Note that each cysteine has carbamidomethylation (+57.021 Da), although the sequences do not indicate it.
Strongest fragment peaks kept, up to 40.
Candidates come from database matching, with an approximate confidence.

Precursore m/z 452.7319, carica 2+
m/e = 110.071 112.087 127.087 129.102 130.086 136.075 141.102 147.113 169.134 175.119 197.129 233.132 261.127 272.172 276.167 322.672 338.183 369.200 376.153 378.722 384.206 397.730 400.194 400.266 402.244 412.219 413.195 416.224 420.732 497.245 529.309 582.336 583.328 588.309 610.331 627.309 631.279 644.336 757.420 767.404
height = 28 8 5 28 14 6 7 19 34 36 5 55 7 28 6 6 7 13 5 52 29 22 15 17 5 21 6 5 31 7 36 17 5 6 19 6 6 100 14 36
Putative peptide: M[Oxidation]IDEKPR
Confidence: 0.99
Molecular formula: C37H65N11O13S; Monoisotopic mass: 903.4484 Da; Precursor mass error: +0.9 ppm; Explained intensity: 46%; Precursor neutral mass: 903.449 Da; Residues the ladder does not order: none
Annotated peaks:
175.119	y1 +R
272.172	y2 +P
400.266	y3 +K
529.309	y4 +E
644.336	y5 +D
322.672	y5++
757.420	y6 +I
261.127	b2 +M[Oxidation]I
376.153	b3 +D
627.309	y5-NH3
197.129	b2-CH4SO
233.132	a2
420.732	prec-CH4SO++
112.087	imm. R-NH3

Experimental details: For digestion, trypsin was used. The mass spectrometer used was Orbitrap Exploris 480, with HCD as the fragmentation method.